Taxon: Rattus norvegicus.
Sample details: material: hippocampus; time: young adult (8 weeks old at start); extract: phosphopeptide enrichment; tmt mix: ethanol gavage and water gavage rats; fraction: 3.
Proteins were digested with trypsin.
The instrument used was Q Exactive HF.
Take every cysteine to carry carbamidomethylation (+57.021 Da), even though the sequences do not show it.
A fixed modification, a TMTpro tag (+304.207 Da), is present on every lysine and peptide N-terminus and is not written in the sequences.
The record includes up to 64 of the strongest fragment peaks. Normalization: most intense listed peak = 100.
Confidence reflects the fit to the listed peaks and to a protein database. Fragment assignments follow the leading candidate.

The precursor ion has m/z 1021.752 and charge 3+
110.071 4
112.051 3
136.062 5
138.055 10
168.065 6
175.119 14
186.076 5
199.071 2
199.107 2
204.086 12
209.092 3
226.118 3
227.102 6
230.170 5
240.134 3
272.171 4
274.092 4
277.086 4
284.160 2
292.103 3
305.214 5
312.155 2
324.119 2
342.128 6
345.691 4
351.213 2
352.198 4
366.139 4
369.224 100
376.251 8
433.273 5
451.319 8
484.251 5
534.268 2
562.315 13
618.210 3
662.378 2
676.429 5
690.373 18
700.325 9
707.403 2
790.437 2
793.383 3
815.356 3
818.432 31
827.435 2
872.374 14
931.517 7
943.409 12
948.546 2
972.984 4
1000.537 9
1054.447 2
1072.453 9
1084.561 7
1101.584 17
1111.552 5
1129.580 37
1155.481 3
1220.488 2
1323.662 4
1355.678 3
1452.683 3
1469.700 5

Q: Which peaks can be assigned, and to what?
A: 175.119 is y1 +R, 272.171 is y2 +P, 369.224 is y3 +P, 484.251 is y4 +D, 700.325 is y6 +TD, 815.356 is y7 +D, 872.374 is y8 +G, 943.409 is y9 +A, 1072.453 is y10 +E, 376.251 is b1 +A, 433.273 is b2 +G, 562.315 is b3 +E, 690.373 is b4 +Q, 818.432 is b5 +Q, 931.517 is b6 +L, 351.213 is y3-18, 352.198 is y3-17, 1054.447 is y10-18, 1000.537 is b7-98, 1129.580 is b8-98, 1355.678 is b10-98, 662.378 is a4, 790.437 is a5, 199.107 is int EP-28, 209.092 is int EP-18, 227.102 is int EP, 277.086 is int M(+15.99)E, 324.119 is int PED-18, 342.128 is int PED, 618.210 is int PEDM(+15.99)E, 305.214 is whole tag

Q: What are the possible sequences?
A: AGEQQLS(+79.97)EPEDM(+15.99)EM(+15.99)EAGDTDDPPR (confident)

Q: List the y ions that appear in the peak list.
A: y1, y2, y3, y4, y6, y7, y8, y9 and y10.